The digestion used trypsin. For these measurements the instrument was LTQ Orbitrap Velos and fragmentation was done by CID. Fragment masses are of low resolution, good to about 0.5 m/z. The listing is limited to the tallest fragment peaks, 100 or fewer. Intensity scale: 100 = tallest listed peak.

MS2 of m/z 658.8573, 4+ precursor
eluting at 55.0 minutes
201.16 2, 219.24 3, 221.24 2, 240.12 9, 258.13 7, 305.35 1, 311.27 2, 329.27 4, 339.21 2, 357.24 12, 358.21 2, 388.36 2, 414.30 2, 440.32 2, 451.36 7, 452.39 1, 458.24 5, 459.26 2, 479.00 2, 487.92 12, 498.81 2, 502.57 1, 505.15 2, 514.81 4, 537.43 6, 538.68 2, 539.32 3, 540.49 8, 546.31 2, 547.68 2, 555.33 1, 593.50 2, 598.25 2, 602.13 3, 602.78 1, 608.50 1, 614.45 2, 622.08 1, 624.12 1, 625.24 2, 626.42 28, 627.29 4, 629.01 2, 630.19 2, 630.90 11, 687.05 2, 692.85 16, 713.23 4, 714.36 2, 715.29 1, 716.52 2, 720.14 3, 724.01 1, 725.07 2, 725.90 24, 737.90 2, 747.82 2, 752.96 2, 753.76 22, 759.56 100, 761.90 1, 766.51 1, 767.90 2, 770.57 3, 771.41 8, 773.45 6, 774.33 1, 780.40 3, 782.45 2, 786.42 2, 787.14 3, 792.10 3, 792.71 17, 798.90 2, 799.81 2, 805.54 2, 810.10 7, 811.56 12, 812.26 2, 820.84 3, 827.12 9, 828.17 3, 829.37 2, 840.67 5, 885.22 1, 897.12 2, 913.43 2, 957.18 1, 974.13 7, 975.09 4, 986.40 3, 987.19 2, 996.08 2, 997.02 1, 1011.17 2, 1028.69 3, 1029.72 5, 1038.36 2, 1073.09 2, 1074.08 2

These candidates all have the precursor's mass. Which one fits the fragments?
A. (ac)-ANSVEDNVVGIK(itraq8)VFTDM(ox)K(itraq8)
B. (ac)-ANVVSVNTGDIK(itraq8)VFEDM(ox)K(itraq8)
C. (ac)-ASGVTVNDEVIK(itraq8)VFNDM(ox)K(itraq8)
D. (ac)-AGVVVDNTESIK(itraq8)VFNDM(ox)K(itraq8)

Candidate C. Matched ions (b and y): 9 for A, 9 for B, 26 for C and 16 for D.

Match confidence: secure
Peaks accounted for:
- y1, 451.36
- y5++, 487.92
- y12+++, 692.85
- y13+++, 725.90
- y14+++, 759.56
- y15+++, 792.71
- y16+++, 811.56
- b2, 201.16
- b3, 258.13
- b4, 357.24
- b12++, 780.40
- b3-H2O, 240.12
- b4-H2O, 339.21
- b5-H2O, 440.32
- b6-H2O, 539.32
- b12-H2O++, 771.41
- b4 isotope, 358.21
- y1 isotope, 452.39